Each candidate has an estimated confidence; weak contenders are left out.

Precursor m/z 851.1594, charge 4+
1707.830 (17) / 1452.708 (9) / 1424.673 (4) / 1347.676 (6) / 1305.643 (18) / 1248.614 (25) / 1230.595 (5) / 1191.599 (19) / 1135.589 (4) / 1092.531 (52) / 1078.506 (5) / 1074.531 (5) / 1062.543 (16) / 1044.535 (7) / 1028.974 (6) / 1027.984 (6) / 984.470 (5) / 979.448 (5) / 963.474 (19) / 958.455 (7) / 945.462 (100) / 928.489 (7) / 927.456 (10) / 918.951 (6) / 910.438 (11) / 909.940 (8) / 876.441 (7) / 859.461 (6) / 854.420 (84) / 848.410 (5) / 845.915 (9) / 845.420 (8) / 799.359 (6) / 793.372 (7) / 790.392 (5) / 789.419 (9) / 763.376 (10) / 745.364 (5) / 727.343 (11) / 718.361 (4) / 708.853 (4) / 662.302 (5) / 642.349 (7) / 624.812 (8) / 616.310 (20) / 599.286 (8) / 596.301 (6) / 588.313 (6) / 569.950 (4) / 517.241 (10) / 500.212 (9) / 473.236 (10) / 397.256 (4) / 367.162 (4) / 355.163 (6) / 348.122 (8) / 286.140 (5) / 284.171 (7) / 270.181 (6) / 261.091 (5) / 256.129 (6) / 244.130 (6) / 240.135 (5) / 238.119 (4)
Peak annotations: {"238.12": "internal-PGT-18", "244.13": "internal-KD", "256.13": "internal-PGT", "261.09": "internal-ME", "270.18": "b3", "284.17": "y2", "286.14": "internal-VEG", "348.12": "internal-SME", "397.26": "y3", "473.24": "y7^2", "517.24": "internal-PGTFN", "569.95": "y14^3", "596.30": "b11^2", "616.31": "internal-PGTFNV", "624.81": "b12^2", "642.35": "b6", "662.30": "internal-PC[Carbamidomethyl]YQL", "708.85": "b14-18^2", "789.42": "b7", "799.36": "internal-PC[Carbamidomethyl]YQLH", "845.42": "y14-18^2", "845.92": "y14-17^2", "848.41": "y6", "854.42": "y14^2", "876.44": "b8", "909.94": "y15-18^2", "910.44": "y15-17^2", "918.95": "y15^2", "945.46": "y7", "963.47": "b9", "984.47": "y16^2", "1027.98": "y17^2", "1044.54": "b10-18", "1062.54": "b10", "1092.53": "y8", "1191.60": "b11", "1230.60": "b12-18", "1248.61": "b12", "1305.64": "y10", "1347.68": "b13", "1452.71": "y11", "1707.83": "y14"}
Potential peptides:
#1 GLVEKDFSSVEGVSMEPGTFNVFPC[Carbamidomethyl]YQLHK: 99%
Modified residues: carbamidomethylation on C25
Molecular formula: C153H229N37O47S2
Calculated monoisotopic mass: 3400.6108 Da
Bonds covered: 19 of 29
Protein match: Collagen alpha-1(XIV) chain (COL14A1, Q05707)
Neutral mass: 3400.608 Da

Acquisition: The sample analysed here came from Homo sapiens. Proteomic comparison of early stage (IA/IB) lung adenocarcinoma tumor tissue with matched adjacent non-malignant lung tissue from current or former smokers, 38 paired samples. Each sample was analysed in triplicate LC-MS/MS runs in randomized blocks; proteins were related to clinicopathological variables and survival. Note that fragmentation was by HCD.